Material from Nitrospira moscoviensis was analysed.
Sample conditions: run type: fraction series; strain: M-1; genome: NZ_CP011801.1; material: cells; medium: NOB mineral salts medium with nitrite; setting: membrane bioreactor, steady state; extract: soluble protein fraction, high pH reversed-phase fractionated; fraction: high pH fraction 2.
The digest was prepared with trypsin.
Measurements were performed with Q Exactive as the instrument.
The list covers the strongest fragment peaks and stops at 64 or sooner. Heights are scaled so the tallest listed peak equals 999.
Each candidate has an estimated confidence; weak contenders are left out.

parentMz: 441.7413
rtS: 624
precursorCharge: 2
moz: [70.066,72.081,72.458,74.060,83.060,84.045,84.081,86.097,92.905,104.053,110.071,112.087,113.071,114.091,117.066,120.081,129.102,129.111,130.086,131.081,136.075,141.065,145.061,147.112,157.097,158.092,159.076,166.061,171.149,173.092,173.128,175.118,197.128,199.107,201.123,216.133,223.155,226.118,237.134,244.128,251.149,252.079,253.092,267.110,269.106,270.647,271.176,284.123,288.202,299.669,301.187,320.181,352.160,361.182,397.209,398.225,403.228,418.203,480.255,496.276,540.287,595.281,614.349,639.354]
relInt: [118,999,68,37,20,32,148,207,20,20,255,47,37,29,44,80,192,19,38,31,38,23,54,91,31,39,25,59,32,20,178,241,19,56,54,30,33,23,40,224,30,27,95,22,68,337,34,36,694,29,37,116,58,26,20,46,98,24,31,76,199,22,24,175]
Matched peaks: 175.118 -> y1+ +R, 288.202 -> y2+ +I, 403.228 -> y3+ +D, 540.287 -> y4+ +H, 270.647 -> y4++, 639.354 -> y5+ +V, 320.181 -> y5++, 398.225 -> y7++ +GV, 145.061 -> b2+ +SG, 244.128 -> b3+ +V, 480.255 -> b5+ +VH, 595.281 -> b6+ +D, 158.092 -> y1-NH3+, 271.176 -> y2-NH3+, 226.118 -> b3-H2O+, 117.066 -> a2+, 216.133 -> a3+, 129.102 -> int GV-CO, 157.097 -> int GV, 237.134 -> int VH, 253.092 -> int HD, 352.160 -> int VHD, 72.081 -> immonium V, 86.097 -> immonium L/I, 110.071 -> immonium H, 112.087 -> immonium R-NH3
Interpretation: SGVVHDIR
Posterior probability: 99%
Formula: C37H63N13O12; Calculated monoisotopic mass: 881.4719 Da; Bond coverage: 7 of 7; From protein: EfeO-type cupredoxin-like domain-containing protein (NITMOv2_3898, A0A0K2GH47); Neutral mass: 881.468 Da